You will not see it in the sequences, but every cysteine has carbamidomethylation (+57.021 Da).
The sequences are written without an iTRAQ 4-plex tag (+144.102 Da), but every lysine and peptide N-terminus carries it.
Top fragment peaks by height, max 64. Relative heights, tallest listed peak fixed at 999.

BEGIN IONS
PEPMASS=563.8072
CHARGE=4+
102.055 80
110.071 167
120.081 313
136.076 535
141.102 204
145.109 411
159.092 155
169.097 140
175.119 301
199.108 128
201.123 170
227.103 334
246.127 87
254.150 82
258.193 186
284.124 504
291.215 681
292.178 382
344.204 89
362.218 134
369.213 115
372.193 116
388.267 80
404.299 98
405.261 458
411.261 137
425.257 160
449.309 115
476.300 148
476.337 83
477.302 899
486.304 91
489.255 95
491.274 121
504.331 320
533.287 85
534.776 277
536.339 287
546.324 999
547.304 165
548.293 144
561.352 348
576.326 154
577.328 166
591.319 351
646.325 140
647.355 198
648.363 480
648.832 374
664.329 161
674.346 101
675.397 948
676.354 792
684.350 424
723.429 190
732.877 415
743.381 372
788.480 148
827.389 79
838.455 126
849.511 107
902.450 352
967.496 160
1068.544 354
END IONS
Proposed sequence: LFVGNLPADITEDEFKR (prob. 99%)
Elemental formula: C97[13C]6H162N24[15N]2O30; Monoisotopic mass: 2251.2092 Da; Precursor mass error: -4.2 ppm; Intensity explained: 41%; Protein: Splicing factor, proline- and glutamine-rich (Sfpq, Q8VIJ6); Position in protein: 291-307; Measured neutral mass: 2251.200 Da
Identified fragments:
E immonium 102.055
F immonium 120.081
cleaved tag 145.109
y1+ 175.119
b1+ 258.193
internal PAD 284.124
y4++ 362.218
b2+ 405.261
a3+ 476.337
b3+ 504.331
y7++ 534.776
b4+ 561.352
y8++ 591.319
y9++ 648.832
b5+ 675.397
y10++ 684.350
y4+ 723.429
y11++ 732.877
b6+ 788.480
y5+ 838.455
y6+ 967.496
y7+ 1068.544

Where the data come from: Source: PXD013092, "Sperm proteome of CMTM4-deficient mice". Sample from Mus musculus. Conditions of this sample: material: sperm; itraq mix: Cmtm4 knockout and wild type. Protein digestion was performed with trypsin. Spectra were acquired on Q Exactive.